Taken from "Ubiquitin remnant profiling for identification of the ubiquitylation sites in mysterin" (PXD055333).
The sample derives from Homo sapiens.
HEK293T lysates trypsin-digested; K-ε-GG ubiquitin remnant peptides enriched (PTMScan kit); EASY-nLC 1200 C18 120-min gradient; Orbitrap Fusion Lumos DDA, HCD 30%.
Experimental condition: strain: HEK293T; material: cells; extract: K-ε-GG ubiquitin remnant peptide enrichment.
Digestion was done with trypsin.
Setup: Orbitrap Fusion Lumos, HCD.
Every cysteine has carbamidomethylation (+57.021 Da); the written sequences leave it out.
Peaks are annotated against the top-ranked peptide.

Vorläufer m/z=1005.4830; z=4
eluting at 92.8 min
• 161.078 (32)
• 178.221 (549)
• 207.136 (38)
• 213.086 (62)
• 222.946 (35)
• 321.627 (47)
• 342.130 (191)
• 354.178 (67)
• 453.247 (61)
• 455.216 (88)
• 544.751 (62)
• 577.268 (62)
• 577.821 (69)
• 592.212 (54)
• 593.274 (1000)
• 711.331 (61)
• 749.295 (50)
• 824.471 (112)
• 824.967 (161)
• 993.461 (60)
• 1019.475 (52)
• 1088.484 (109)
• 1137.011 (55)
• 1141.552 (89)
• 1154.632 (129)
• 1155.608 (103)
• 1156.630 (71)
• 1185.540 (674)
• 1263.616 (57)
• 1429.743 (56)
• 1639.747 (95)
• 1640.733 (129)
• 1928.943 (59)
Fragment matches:
577.268: y5
749.295: y7 +GD
1088.484: y10 +PLE
544.751: y10++
1185.540: y11 +P
593.274: y11++
1639.747: y15
213.086: internal PD
342.130: internal PDE
354.178: internal PNAA
453.247: internal PNAAV
455.216: internal PDEI
Peptide call: MIK(gg)LGLGIDEDEVAAEEPNAAVPDEIPPLEGDEDASR, probability 0.60; or anything else, probability 0.40
Observed mass: 4017.903 Da